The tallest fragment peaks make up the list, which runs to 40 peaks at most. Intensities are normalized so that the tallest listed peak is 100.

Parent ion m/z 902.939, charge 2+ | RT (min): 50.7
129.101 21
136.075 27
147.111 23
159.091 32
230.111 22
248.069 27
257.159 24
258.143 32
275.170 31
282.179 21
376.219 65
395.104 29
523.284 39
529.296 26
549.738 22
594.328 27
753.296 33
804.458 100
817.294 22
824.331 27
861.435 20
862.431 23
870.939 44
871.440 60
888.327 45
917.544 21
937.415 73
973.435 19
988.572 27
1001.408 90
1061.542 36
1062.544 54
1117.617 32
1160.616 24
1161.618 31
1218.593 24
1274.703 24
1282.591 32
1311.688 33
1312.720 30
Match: SC[+57.0215]M[+15.9949]VGHEALPLAFTQK
Probability: 99%
Formula: C78H125N21O24S2; Theoretical neutral mass: 1803.8648 Da; Share of listed intensity explained: 75%; Measured neutral mass: 1803.863 Da; Specificity: one end was not made by the enzyme; Residues the ladder does not order: S1-C2, G5-H6
Annotation: 129.101 = y1-H2O, 147.111 = y1, 230.111 = internal TQ, 248.069 = b2, 257.159 = y2-H2O, 258.143 = y2-NH3, 275.170 = y2, 282.179 = internal ALP, 376.219 = y3, 395.104 = b3, 523.284 = y4, 549.738 = b10 2+, 594.328 = y5, 753.296 = b7-CH4SO, 804.458 = y7, 817.294 = b7, 824.331 = b8-CH4SO, 870.939 = p-CH4SO 2+, 871.440 = p-CH4SO 2+ 13C, 888.327 = b8, 917.544 = y8, 937.415 = b9-CH4SO, 988.572 = y9, 1001.408 = b9, 1117.617 = y10, 1218.593 = b12-CH4SO, 1282.591 = b12, 1311.688 = y12

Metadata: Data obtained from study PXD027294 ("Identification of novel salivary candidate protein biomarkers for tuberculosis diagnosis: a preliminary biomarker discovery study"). The sample was taken from Homo sapiens. Salivary proteins methanol/chloroform precipitated, FASP trypsin digestion, C18 desalting; nanoLC C18 (60 min 6-40% acetonitrile gradient) on Q Exactive Orbitrap, top-10 data-dependent acquisition, positive mode. Experimental condition: material: saliva. The peptides come from proteins digested with trypsin. Mass spectrometer Q Exactive, fragmentation HCD.